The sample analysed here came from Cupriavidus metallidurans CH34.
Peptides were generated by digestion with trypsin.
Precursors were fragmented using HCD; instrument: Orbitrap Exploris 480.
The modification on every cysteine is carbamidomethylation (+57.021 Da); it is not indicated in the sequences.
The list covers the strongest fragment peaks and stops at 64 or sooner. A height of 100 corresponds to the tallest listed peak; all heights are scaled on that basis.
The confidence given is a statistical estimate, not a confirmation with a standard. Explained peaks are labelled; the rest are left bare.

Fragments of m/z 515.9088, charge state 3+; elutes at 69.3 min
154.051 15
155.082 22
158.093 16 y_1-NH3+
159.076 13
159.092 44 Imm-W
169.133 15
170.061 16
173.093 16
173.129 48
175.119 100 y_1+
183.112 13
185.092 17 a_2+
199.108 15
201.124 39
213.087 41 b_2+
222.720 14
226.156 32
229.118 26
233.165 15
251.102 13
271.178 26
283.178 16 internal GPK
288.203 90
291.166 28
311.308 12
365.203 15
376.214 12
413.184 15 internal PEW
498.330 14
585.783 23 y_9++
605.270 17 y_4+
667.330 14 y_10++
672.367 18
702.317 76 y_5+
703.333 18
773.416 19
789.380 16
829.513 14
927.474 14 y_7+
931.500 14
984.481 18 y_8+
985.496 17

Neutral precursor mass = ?
1544.705 Da. Working: subtract the proton mass 1.00728 from the m/z, then multiply by 3.

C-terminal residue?
Arginine (R).

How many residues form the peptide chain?
12 amino acid residues.

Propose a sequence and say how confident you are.
PDYWGPKPEWDR
How sure: almost certain, 99%

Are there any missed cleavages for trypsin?
Zero.

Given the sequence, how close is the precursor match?
The deviation from the calculated m/z of 515.9089 is -0.2 ppm.

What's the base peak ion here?
m/z 175.119 is assigned as y_1+, that is, the last residue (R), charge 1+.

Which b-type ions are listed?
b2.